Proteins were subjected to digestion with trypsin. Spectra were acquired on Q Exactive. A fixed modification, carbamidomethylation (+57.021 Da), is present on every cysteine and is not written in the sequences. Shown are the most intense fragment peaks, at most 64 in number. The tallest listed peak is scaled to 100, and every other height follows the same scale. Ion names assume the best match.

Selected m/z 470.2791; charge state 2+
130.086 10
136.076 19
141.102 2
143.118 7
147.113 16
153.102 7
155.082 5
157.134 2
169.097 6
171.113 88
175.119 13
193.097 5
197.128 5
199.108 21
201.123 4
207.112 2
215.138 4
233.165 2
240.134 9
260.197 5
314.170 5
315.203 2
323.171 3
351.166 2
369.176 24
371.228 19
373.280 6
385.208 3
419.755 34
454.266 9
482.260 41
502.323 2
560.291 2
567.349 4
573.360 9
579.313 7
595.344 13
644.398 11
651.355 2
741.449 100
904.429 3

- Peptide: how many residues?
  A total of 9 residues.

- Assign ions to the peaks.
  147.11 -> y1 +K, 260.20 -> y2 +I, 373.28 -> y3 +L, 502.32 -> y4 +Q(+0.98), 573.36 -> y5 +A, 644.40 -> y6 +A, 741.45 -> y7 +P, 371.23 -> y7^2, 419.76 -> y8^2 +P, 199.11 -> b2 +TP, 130.09 -> y1-NH3, 171.11 -> a2, 141.10 -> int PA-CO, 169.10 -> int PA, 240.13 -> int PAA, 314.17 -> int AQ(+0.98)L, 369.18 -> int PAAQ(+0.98), 385.21 -> int AAQ(+0.98)L, 482.26 -> int PAAQ(+0.98)L, 579.31 -> int PPAAQ(+0.98)L, 595.34 -> int PAAQ(+0.98)LI

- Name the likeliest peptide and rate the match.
  TPPAAQ(+0.98)LIK
Estimated probability: 99%
Close rivals: none